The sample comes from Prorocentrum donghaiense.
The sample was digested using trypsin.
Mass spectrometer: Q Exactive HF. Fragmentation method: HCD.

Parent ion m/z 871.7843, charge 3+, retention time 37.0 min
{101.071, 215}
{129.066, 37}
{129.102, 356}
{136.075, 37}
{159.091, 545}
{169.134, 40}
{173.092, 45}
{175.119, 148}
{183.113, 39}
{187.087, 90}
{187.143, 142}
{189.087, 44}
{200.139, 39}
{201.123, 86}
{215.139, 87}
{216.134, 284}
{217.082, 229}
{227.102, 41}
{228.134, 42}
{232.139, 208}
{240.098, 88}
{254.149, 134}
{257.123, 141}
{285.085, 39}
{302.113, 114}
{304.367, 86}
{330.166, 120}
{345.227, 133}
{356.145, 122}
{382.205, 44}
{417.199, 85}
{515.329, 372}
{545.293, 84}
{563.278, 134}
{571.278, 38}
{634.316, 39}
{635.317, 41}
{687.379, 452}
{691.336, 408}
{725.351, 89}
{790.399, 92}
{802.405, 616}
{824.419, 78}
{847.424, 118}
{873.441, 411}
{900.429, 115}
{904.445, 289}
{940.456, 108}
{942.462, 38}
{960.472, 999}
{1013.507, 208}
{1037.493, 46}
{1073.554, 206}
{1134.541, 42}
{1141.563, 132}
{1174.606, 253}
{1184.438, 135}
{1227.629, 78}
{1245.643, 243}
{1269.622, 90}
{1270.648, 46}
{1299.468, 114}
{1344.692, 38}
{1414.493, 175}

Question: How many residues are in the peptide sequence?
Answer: Residues: 25.

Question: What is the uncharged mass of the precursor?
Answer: 2612.331 Da. Working: subtract the proton mass 1.00728 from the m/z, then multiply by 3.

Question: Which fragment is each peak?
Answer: immonium Q = 101.071; internal-AT = 173.092; y1 = 175.119; internal-IS-H2O = 183.113; internal-TI-CO = 187.143; a2 = 189.087; internal-QV-CO = 200.139; internal-IS = 201.123; internal-TI = 215.139; internal-SK = 216.134; b2 = 217.082; internal-PE = 227.102; internal-QV = 228.134; y2 = 232.139; internal-QQ = 257.123; b3 = 330.166; y3 = 345.227; internal-PEE = 356.145; b4 = 417.199; y5 = 515.329; b5 = 545.293; b11^2 = 635.317; y7 = 687.379; y8 = 802.405; y9 = 873.441; b8 = 900.429; y10-H2O = 942.462; y10 = 960.472; b9 = 1013.507; y11 = 1073.554; b10 = 1141.563; y12 = 1174.606; y13-H2O = 1227.629; y13 = 1245.643; b11 = 1269.622

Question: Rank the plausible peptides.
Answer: TDISKPEEIQQVATISAN[+0.9840]GDAVIGR (0.99)